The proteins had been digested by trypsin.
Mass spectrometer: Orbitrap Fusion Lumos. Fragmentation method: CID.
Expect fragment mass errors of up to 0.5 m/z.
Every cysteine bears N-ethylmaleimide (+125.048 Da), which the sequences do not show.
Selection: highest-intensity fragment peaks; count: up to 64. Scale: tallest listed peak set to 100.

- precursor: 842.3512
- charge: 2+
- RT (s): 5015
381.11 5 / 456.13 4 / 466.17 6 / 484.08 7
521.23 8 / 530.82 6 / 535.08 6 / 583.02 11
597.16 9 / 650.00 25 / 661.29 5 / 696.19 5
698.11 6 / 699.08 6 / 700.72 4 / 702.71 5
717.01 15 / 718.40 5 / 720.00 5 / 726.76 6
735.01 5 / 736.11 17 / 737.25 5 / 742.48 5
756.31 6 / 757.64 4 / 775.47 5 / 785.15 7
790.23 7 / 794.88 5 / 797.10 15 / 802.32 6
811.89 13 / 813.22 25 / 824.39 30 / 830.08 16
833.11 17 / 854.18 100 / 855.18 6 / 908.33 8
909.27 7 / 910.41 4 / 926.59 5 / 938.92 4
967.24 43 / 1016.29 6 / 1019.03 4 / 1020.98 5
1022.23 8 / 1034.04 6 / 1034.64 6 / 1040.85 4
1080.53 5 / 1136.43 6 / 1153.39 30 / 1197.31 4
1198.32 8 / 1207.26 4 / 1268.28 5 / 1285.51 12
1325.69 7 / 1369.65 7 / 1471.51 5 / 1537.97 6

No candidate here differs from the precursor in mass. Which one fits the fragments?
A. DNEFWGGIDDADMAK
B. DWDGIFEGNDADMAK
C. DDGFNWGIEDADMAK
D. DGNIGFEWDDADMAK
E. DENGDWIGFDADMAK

Chosen: E (DENGDWIGFDADMAK). The b and y ions that match come to 6 for A, 5 for B, 7 for C, 8 for D and 16 for E.

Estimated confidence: 99%
Peak assignments: {"535.08": "y5", "650.00": "y6", "797.10": "y7", "854.18": "y8", "967.24": "y9", "484.08": "y9^2", "1153.39": "y10", "1268.28": "y11", "530.82": "b5", "717.01": "b6", "830.08": "b7", "699.08": "b6-18", "813.22": "b7-17", "1016.29": "b9-18", "833.11": "prec-18^2", "855.18": "y8 13C"}